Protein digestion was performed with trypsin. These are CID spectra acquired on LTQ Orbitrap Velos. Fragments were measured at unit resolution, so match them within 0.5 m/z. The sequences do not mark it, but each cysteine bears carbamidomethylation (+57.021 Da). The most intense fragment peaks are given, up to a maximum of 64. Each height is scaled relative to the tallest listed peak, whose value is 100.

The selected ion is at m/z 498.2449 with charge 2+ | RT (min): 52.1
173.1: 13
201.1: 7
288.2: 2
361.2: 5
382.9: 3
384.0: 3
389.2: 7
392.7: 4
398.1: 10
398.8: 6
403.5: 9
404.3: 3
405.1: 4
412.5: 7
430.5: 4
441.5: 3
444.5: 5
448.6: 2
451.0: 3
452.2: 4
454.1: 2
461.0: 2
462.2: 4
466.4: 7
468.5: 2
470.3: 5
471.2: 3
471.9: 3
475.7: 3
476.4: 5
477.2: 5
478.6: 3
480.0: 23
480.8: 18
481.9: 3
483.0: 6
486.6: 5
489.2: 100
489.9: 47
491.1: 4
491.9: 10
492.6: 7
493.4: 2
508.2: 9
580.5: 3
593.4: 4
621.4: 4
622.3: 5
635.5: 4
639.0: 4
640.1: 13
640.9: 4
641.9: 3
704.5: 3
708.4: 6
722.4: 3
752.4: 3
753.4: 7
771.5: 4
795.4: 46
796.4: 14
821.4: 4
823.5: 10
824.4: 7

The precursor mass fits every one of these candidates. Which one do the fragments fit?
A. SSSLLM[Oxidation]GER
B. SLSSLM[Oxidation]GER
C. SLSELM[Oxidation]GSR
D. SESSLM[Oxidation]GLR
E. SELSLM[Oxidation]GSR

Answer: B (SLSSLM[Oxidation]GER). Matched b and y ions stand at 5 for A, 10 for B, 7 for C, 4 for D and 2 for E.

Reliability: very strong
Fragment matches: a(2)+ = 173.1; b(2)+ = 201.1; b(3)+ = 288.2; y(3)+ = 361.2; y(7)++ = 398.1; b(5)-H2O+ = 470.3; parent-H2O++ = 489.2; y(4)-NH3+ = 491.1; y(4)+ = 508.2; y(6)+ = 708.4; y(7)+ = 795.4; y(7)+ iso1 = 796.4; b(8)+ = 821.4